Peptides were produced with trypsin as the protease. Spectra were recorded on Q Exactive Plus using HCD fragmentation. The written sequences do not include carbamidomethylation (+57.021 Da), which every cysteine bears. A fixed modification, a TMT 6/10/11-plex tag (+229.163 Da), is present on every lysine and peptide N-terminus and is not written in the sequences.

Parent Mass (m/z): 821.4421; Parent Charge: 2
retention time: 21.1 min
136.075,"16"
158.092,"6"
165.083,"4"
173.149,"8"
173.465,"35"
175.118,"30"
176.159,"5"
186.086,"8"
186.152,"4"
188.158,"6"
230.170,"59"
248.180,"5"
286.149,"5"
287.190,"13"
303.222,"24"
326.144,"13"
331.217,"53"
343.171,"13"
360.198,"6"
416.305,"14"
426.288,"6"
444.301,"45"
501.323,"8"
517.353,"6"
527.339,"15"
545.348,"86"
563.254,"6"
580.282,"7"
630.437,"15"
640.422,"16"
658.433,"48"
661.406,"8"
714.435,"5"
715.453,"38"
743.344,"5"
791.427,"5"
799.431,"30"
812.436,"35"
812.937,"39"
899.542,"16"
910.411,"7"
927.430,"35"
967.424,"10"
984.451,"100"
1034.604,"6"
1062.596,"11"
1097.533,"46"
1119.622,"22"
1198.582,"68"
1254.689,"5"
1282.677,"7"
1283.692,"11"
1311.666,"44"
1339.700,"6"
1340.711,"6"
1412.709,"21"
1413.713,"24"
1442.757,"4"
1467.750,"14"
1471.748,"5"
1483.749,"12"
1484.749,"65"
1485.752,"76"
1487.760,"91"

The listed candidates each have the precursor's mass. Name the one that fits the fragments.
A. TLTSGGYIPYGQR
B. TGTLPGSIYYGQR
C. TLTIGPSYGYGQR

C, which is TLTIGPSYGYGQR. The b and y ions that match come to 12 for A, 8 for B and 19 for C.

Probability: 99%
Assignments: 984.451 -> y(9) | 545.348 -> b(3) | 1198.582 -> y(11) | 230.170 -> tag ion | 331.217 -> b(1) | 658.433 -> b(4) | 1097.533 -> y(10) | 444.301 -> b(2) | 1311.666 -> y(12) | 812.937 -> p-H2O++ 13C | 715.453 -> b(5) | 812.436 -> p-H2O++ | 927.430 -> y(8) | 175.118 -> y(1) | 303.222 -> a(1) | 1119.622 -> b(9) | 899.542 -> b(7) | 136.075 -> immonium Y | 640.422 -> b(4)-H2O | 527.339 -> b(3)-H2O | 630.437 -> a(4) | 416.305 -> a(2) | 343.171 -> y(3)-NH3 | 1062.596 -> b(8) | 967.424 -> y(9)-NH3 | 186.086 -> internal GQ | 1282.677 -> b(10) | 580.282 -> y(5) | 910.411 -> y(8)-NH3 | 1340.711 -> b(11) 13C | 1339.700 -> b(11) | 360.198 -> y(3) | 517.353 -> a(3) | 563.254 -> y(5)-NH3 | 1034.604 -> a(8) | 158.092 -> y(1)-NH3 | 426.288 -> b(2)-H2O | 286.149 -> y(2)-NH3 | 743.344 -> y(6) | 1254.689 -> a(10)